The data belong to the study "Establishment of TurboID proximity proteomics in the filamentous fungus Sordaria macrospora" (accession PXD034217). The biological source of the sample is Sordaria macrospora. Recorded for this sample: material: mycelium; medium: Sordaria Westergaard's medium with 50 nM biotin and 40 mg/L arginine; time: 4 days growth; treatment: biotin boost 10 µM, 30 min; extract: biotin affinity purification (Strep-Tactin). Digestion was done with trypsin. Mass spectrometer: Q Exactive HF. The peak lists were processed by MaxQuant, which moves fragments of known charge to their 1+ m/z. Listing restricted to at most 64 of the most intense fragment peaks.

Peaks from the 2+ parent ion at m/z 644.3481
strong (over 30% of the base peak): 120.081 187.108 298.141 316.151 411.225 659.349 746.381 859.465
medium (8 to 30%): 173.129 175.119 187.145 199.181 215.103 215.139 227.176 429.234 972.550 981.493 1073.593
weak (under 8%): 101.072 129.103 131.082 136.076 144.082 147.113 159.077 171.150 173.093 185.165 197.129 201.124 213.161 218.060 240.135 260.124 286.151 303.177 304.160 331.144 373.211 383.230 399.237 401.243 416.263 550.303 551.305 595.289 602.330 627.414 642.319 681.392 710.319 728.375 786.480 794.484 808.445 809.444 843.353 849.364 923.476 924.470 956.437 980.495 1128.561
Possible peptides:
  DVTLLSGGELQR, 0.99
Calculated monoisotopic mass: 1286.6830 Da
Precursor error: -1.1 ppm
Cleavages seen: 9 of 11
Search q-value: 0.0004
Order not shown by the fragments: D1-V2, G8-E9
Peak annotations:
| m/z | ion |
|---|---|
| 175.119 | y1 |
| 303.177 | y2 |
| 416.263 | y3 |
| 602.330 | y5 |
| 659.349 | y6 |
| 746.381 | y7 |
| 859.465 | y8 |
| 972.550 | y9 |
| 1073.593 | y10 |
| 215.103 | b2 |
| 316.151 | b3 |
| 429.234 | b4 |
| 286.151 | y2-NH3 |
| 399.237 | y3-NH3 |
| 642.319 | y6-NH3 |
| 728.375 | y7-H2O |
| 298.141 | b3-H2O |
| 411.225 | b4-H2O |
| 187.108 | a2 |
| 401.243 | a4 |
| 173.129 | int. VT-CO |
| 187.145 | int. TL-CO |
| 197.129 | int. TL-H2O |
| 199.181 | int. LL-CO |
| 201.124 | int. VT |
| 215.139 | int. TL |
| 227.176 | int. LL |
| 101.072 | Imm-Q |